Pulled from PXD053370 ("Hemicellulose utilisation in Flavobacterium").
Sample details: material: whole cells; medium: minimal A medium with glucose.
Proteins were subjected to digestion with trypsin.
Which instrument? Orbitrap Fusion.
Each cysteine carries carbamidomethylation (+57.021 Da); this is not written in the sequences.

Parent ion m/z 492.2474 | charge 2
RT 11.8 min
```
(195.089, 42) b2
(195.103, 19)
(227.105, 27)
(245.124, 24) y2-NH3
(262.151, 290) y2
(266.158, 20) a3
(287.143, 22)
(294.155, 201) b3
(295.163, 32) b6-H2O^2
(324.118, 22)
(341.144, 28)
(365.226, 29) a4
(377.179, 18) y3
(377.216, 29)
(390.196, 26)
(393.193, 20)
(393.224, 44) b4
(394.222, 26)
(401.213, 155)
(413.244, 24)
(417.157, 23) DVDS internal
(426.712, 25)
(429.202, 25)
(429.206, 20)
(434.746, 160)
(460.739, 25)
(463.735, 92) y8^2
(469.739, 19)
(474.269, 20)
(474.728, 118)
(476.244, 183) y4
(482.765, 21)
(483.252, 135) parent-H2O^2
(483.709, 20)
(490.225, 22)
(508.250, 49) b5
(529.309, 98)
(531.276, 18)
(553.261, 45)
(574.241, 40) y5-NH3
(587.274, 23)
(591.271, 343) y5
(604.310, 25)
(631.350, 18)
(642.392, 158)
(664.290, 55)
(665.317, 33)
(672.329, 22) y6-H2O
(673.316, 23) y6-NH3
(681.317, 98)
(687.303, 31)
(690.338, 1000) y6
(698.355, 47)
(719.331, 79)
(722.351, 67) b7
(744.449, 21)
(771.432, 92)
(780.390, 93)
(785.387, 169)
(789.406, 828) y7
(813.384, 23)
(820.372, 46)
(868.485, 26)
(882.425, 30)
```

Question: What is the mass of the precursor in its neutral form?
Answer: 982.480 Da, obtained as 2 × (m/z − 1.00728).

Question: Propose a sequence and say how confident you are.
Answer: GHVVDVDSR (prob. 99%)